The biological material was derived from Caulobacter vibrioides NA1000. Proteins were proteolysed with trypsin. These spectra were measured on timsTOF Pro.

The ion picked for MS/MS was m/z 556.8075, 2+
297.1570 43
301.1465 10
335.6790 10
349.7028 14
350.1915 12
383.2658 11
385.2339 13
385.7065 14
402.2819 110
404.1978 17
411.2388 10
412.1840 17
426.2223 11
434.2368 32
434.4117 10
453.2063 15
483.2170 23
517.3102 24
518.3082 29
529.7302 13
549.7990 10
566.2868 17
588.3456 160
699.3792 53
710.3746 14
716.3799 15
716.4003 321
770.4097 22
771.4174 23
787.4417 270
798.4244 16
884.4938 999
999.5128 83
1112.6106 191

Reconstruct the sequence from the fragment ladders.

Precursor at m/z 556.8075 and 2+, hence neutral mass 1111.600 Da.

y ladder, read from the C-terminal end, beginning with water plus a proton (19.018):
y? 402.2819: +383.2641 = a gap, left open
y? 517.3102: +115.0283 = D
y? 588.3456: +71.0354 = A
y? 716.4003: +128.0547 = Q
y? 787.4417: +71.0414 = A
y? 884.4938: +97.0521 = P
y? 999.5128: +115.0190 = D
From: last y ion; to: whole peptide (MH+); difference: 113.09 = L/I

From these steps alone: LDPAQAD[383.2641]. Leu and Ile weigh the same, so both are written L.

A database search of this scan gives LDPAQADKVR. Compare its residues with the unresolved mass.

383.2641: KVR, 383.264 by calculation
Total: 1111.599 Da calculated, 1111.600 Da from the precursor.

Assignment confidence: very strong
Ions assigned: 402.2819 [y3+ +KVR], 517.3102 [y4+ +D], 588.3456 [y5+ +A], 716.4003 [y6+ +Q], 787.4417 [y7+ +A], 884.4938 [y8+ +P], 999.5128 [y9+ +D], 699.3792 [y6-NH3+], 349.7028 [y6-H2O++], 350.1915 [y6-NH3++], 770.4097 [y7-NH3+], 385.7065 [y7-NH3++], 434.2368 [y8-NH3++], 1112.6106 [prec+], 297.1570 [int PAQ], 412.1840 [int DPAQ], 483.2170 [int PAQAD]